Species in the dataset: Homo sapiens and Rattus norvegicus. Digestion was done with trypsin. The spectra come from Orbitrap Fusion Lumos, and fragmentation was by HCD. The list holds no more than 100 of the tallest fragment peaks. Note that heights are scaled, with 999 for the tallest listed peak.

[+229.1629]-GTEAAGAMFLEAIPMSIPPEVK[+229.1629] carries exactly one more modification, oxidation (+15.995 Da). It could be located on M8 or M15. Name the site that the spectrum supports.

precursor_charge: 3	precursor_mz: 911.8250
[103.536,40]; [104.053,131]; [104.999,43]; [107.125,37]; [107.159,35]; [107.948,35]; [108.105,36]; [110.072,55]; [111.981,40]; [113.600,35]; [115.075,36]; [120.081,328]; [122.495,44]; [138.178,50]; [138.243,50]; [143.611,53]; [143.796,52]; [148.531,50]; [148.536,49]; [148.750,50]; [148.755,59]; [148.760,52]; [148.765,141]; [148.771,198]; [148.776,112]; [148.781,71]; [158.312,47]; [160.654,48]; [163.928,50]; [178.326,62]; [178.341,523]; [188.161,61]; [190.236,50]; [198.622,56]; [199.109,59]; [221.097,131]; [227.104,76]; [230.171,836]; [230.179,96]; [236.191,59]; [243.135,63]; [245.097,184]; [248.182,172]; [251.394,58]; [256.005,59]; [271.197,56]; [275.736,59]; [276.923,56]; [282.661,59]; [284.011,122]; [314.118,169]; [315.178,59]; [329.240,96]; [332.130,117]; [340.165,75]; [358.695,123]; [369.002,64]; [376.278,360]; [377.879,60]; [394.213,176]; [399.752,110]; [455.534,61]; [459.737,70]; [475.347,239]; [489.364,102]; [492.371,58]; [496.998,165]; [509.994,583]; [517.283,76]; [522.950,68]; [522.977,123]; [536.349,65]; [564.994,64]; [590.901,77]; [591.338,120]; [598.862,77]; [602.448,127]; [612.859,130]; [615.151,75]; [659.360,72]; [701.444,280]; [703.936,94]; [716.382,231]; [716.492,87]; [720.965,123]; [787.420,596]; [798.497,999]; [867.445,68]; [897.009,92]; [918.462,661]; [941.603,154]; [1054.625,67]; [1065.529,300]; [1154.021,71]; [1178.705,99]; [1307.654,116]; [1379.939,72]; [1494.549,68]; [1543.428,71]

Ion evidence (b8 at 918.462, b9 at 1065.529 and b11 at 1307.654) fits M15, not M8. The modification lies on M15, hence [+229.1629]-GTEAAGAMFLEAIPM[+15.9949]SIPPEVK[+229.1629].

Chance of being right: 99%
Peaks accounted for:
| m/z | ion |
|---|---|
| 104.053 | imm. M |
| 120.081 | imm. F |
| 230.171 | intact tag |
| 314.118 | internal PM[+15.9949]S-H2O |
| 332.130 | internal PM[+15.9949]S |
| 376.278 | y1 |
| 399.752 | y5++ |
| 475.347 | y2 |
| 517.283 | b3 |
| 659.360 | b5 |
| 701.444 | y4 |
| 716.382 | b6 |
| 787.420 | b7 |
| 798.497 | y5 |
| 918.462 | b8 |
| 1065.529 | b9 |
| 1178.705 | y9-CH4SO |
| 1307.654 | b11 |